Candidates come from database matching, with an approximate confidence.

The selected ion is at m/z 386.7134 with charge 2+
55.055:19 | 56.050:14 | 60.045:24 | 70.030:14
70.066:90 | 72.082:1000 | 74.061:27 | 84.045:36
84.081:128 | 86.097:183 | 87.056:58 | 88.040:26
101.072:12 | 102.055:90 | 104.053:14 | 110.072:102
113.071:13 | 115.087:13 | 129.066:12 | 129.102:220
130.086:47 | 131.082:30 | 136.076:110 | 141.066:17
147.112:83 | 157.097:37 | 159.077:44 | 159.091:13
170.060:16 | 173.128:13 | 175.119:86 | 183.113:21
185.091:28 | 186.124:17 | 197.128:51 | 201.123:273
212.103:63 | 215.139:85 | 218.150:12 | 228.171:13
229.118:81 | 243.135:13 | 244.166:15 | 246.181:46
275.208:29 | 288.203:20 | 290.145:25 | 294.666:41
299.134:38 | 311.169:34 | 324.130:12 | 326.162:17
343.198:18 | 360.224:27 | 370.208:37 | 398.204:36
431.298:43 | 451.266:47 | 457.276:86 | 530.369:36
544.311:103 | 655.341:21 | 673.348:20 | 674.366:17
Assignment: VESPNVK 0.99
Mods: none | Molecular formula: C33H57N9O12 | Mass error: -0.5 ppm | Backbone bonds with an ion: 6 of 6 | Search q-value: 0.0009 | Observed mass: 771.412 Da | Order not shown by the fragments: none
Ions assigned: 60.045 (immonium S) | 70.066 (immonium P) | 72.082 (immonium V) | 84.045 (immonium E-H2O) | 84.081 (immonium K-NH3) | 87.056 (immonium N) | 102.055 (immonium E) | 129.102 (y1-H2O) | 130.086 (y1-NH3) | 147.112 (y1) | 157.097 (int SP-CO) | 185.091 (int SP) | 201.123 (a2) | 212.103 (int PN) | 228.171 (y2-H2O) | 229.118 (b2) | 246.181 (y2) | 299.134 (int SPN) | 311.169 (int PNV) | 343.198 (y3-NH3) | 360.224 (y3) | 398.204 (int SPNV) | 457.276 (y4) | 544.311 (y5) | 655.341 (y6-H2O) | 673.348 (y6)

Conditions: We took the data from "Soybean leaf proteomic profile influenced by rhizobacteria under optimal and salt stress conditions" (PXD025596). Material from Glycine max was analysed. Recorded for this sample: material: leaf; setting: growth chamber, vermiculite; time: 28 days after planting. Enzymatic digestion was performed using trypsin. The mass spectrometer used for acquisition was Q Exactive HF.